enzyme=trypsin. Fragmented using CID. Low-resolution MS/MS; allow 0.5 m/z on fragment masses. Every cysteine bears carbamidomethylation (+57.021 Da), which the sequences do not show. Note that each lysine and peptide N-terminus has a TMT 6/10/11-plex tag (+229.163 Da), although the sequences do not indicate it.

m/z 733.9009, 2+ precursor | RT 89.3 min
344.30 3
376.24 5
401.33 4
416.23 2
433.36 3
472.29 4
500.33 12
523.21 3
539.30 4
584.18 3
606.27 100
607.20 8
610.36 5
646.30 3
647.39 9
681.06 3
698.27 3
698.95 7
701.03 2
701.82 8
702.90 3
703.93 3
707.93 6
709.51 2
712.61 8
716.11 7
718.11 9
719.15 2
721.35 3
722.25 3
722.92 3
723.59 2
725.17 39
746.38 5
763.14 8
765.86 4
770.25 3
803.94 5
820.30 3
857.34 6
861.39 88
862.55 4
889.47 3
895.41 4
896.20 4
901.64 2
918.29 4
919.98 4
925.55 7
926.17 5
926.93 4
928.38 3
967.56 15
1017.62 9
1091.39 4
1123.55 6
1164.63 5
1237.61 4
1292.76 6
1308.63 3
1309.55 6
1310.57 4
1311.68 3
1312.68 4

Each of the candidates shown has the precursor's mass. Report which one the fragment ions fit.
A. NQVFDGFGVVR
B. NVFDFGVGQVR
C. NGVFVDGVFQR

Option C.

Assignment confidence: very high, 99%
Identified fragments: 344.30 [b1] | 401.33 [b2] | 472.29 [a3] | 500.33 [b3] | 606.27 [y5] | 607.20 [y5 13C] | 647.39 [b4] | 721.35 [y6] | 725.17 [parent-H2O²⁺] | 746.38 [b5] | 820.30 [y7] | 861.39 [b6] | 862.55 [b6 13C] | 967.56 [y8] | 1017.62 [b8] | 1123.55 [y10] | 1164.63 [b9] | 1292.76 [b10]